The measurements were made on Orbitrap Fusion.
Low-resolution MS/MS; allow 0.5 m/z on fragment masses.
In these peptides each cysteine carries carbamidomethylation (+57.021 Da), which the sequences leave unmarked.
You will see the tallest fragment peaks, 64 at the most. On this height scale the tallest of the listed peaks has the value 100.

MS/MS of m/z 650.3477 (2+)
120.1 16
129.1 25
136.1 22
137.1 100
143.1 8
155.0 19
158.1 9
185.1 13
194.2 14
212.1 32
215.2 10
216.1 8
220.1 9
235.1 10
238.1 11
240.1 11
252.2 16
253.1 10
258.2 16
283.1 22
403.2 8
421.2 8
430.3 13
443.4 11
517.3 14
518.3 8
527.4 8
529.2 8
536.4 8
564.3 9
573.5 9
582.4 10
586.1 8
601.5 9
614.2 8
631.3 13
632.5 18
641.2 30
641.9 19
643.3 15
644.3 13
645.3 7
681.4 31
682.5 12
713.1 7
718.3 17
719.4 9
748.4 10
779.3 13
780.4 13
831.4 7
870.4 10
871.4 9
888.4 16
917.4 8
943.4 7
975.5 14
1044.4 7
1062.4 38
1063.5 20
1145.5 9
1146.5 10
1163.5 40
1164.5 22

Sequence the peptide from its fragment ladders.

Since the precursor at m/z 650.3477 has charge 2+, its neutral mass is 1298.681 Da.

y ladder, starting at 19.018 for water plus a proton, read from the C-terminus:
y ion 155.0: +136.0 = residues not identified by this step
y ion 212.1: +57.1 = G
y ion 283.1: +71.0 = A
y ion 430.3: +147.2 = F
y ion 517.3: +87.0 = S
y ion 631.3: +114.0 = N
y ion 718.3: +87.0 = S
y ion 831.4: +113.1 = L/I
y ion 888.4: +57.0 = G
y ion 975.5: +87.1 = S
y ion 1062.4: +86.9 = S
y ion 1163.5: +101.1 = T
What remains between the final y ion and the whole peptide (MH+)? 136.2 = residues not identified by this step

Beginning at a proton (1.007), read the b ions from the N-terminus:
b ion 238.1: +237.1 = residues not identified by this step
b ion 870.4: +632.3 = residues not identified by this step
b ion 1145.5: +275.1 = a mass that would fit C(+57.02) + D, or F + K/Q, or K/Q + M(+15.99)
Last b ion to whole peptide (MH+, less water): 136.2 = residues not identified by this step

Result: <gap 136.2>TSSGLSNSFAG<gap 136.0>, incomplete where a mass is shown. Leu and Ile weigh the same, so both are written L.

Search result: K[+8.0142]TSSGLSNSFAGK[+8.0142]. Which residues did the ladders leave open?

Gap 136.2 -> K[+8.0142] (136.109)
Gap 136.0 -> K[+8.0142] (136.109)
Peptide mass: 1298.680 Da (calculated).

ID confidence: 0.99
Identified fragments:
y1-18 137.1
y12 1163.5
y11 1062.4
y2 212.1
p-18^2+ 641.2
y12 13C 1164.5
y3 283.1
y11 13C 1063.5
y1 155.0
y7 718.3
y9 888.4
Imm-F 120.1
y5 517.3
y10 975.5
y2-18 194.2
y4 430.3
y6 631.3
b2 238.1
b9 870.4
y12^2+ or b6 582.4
y12-17 1146.5
y7 13C 719.4
b12 1145.5
b2-18 220.1
b6-18 or b12-18^2+ 564.3
y6-17 614.2
y8 831.4
y11-18 1044.4